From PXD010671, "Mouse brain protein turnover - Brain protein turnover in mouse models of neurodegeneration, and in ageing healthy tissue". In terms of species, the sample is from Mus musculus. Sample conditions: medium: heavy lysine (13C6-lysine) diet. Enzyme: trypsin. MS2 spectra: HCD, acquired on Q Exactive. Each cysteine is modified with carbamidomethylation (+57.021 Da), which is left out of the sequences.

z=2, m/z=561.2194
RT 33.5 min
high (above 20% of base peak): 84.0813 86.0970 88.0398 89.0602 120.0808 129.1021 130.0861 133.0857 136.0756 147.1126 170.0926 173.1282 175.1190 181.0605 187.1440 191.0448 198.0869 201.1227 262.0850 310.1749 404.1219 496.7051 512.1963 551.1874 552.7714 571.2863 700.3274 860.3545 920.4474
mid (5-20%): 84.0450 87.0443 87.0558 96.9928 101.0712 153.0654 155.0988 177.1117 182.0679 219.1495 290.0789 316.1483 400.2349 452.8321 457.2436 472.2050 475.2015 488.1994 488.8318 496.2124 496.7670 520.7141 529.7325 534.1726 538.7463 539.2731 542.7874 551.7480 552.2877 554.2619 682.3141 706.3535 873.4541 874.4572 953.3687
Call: NM[+15.9949]CENFYK
Conf.: almost certain
PTMs: oxidation on M2 | Monoisotopic mass: 1120.4318 Da | Mass error: -6.7 ppm | Share of listed intensity explained: 43% | Backbone bonds with an ion: 6 of 7 | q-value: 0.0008 | Protein match: Synaptojanin-1 (Synj1, Q8CHC4) | Position in protein: 519-526 | Organism: Mus musculus | Measured neutral mass: 1120.424 Da
Labelled peaks:
y1 147.1126
y2 310.1749
y3 457.2436
y4 571.2863
y5 700.3274
y6 860.3545
b2 262.0850
y1-H2O 129.1021
y1-NH3 130.0861
y4-NH3 554.2619
y5-H2O 682.3141
b2-CH4SO 198.0869
a1 87.0558
internal CEN 404.1219
internal CENF 551.1874
E-H2O immonium 84.0450
K-NH3 immonium 84.0813
F immonium 120.0808
Y immonium 136.0756